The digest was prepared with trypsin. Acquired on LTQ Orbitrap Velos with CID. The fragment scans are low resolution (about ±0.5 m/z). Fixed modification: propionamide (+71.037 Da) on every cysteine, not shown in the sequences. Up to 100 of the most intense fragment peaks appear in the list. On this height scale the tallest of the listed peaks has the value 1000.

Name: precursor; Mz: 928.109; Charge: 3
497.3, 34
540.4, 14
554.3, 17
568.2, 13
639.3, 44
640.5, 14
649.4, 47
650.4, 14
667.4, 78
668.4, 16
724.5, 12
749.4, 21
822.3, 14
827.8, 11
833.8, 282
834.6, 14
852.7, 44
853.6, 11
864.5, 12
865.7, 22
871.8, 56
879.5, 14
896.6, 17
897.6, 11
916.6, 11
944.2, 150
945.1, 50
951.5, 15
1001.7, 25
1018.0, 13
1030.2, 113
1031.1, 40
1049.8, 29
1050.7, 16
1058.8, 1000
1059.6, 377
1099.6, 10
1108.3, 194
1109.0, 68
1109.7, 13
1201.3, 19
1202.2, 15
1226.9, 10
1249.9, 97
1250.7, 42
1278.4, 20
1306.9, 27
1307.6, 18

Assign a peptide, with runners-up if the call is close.
GIGGPWVGGDPFTSDIFKSDGTQMGQK
Reliability: high

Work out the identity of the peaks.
{"749.4": "y7+", "944.2": "y17++", "1001.7": "y18++", "1030.2": "y19++", "1058.8": "y20++", "1108.3": "y21++", "1249.9": "y23++", "833.8": "y23+++", "1306.9": "y25++", "667.4": "b7+", "497.3": "b11++", "649.4": "b7-H2O+", "639.3": "a7+", "650.4": "b7-H2O+ isotope", "668.4": "b7+ isotope"}

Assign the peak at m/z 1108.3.
At m/z 1108.3: y21++, corresponding to the last 21 residues (VGGDPFTSDIFKSDGTQMGQK), charge 2+.

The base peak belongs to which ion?
Peak at m/z 1058.8, assigned y20++: the last 20 residues (GGDPFTSDIFKSDGTQMGQK), charge 2+.

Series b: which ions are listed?
b7 and b11.